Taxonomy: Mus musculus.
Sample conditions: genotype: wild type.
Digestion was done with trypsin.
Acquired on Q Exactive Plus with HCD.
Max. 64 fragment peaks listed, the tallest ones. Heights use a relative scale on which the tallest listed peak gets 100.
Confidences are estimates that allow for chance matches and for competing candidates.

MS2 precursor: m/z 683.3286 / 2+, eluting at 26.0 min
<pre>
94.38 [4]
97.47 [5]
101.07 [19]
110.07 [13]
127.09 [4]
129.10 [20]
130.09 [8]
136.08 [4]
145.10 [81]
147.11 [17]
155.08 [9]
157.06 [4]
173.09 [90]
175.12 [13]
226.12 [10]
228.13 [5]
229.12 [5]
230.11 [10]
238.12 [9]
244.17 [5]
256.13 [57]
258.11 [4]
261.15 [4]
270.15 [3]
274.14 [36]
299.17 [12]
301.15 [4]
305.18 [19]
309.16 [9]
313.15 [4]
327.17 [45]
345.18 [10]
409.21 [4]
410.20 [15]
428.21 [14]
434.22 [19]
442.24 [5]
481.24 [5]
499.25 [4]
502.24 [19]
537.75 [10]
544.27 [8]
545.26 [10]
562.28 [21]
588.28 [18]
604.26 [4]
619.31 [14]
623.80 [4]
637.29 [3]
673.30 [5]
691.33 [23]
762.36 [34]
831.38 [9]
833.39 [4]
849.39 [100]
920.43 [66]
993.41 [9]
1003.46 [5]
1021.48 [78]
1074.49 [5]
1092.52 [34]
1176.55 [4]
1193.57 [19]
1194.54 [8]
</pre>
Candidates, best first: {"TATATASAEQEGTK": "near certain"}
Elemental formula: C54H92N16O25
Error: +0.5 ppm
Matched intensity: 82%
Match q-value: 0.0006
Species: Mus musculus
Measured neutral mass: 1364.643 Da
Peptide ends: one end was not made by the enzyme
Order taken from the database: T1-A2, G12-T13
Peak identities: 147.11 y1 | 305.18 y3 | 434.22 y4 | 562.28 y5 | 691.33 y6 | 762.36 y7 | 849.39 y8 | 920.43 y9 | 1021.48 y10 | 1092.52 y11 | 1193.57 y12 | 173.09 b2 | 274.14 b3 | 345.18 b4 | 129.10 y1-H2O | 130.09 y1-NH3 | 544.27 y5-H2O | 545.26 y5-NH3 | 831.38 y8-H2O | 502.24 y10-H2O²⁺ | 537.75 y11-H2O²⁺ | 1176.55 y12-NH3 | 588.28 y12-H2O²⁺ | 623.80 y13-H2O²⁺ | 155.08 b2-H2O | 256.13 b3-H2O | 327.17 b4-H2O | 428.21 b5-H2O | 499.25 b6-H2O | 145.10 a2 | 230.11 internal ASA | 258.11 internal EQ | 101.07 imm(Q)